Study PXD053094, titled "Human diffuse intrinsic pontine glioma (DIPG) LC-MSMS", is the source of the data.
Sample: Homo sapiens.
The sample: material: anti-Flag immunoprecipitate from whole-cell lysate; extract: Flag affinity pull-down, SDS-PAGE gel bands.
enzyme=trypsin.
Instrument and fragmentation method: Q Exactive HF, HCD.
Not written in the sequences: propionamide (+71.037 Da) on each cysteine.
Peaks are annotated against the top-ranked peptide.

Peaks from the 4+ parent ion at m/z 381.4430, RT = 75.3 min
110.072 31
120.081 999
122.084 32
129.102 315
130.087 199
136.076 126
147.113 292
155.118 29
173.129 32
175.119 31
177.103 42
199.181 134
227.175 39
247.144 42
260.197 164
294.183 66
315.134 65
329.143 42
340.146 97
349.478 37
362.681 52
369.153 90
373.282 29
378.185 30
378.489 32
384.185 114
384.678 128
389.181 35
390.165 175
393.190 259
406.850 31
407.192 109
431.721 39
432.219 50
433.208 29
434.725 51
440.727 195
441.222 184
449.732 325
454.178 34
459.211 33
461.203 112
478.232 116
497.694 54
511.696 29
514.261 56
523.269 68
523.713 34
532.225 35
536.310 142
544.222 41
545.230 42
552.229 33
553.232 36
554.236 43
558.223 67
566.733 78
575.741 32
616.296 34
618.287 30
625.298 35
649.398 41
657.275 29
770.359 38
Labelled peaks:
y1	147.11
y2	260.20
y3	373.28
y7^2	393.19
y8^2	449.73
y9^2	523.27
y11^2	616.30
b3	407.19
b4	478.23
b5	625.30
b9^2	532.23
b10^2	575.74
y1-H2O	129.10
y1-NH3	130.09
y7-H2O^2	384.19
y7-NH3^2	384.68
y8-H2O^2	440.73
y8-NH3^2	441.22
y9-H2O^2	514.26
b3-H2O	389.18
b3-NH3	390.17
b4-NH3	461.20
b9-NH3^2	523.71
b10-H2O^2	566.73
internal LI-CO	199.18
internal LI	227.18
immonium F	120.08
immonium Y	136.08
Candidates:
- KYDAFLASESLIK and a calcium ion in place of two protons (+37.947 Da), position not fixed by the fragments [90%]
Source protein: Large ribosomal subunit protein uL1 (RPL10A, P62906)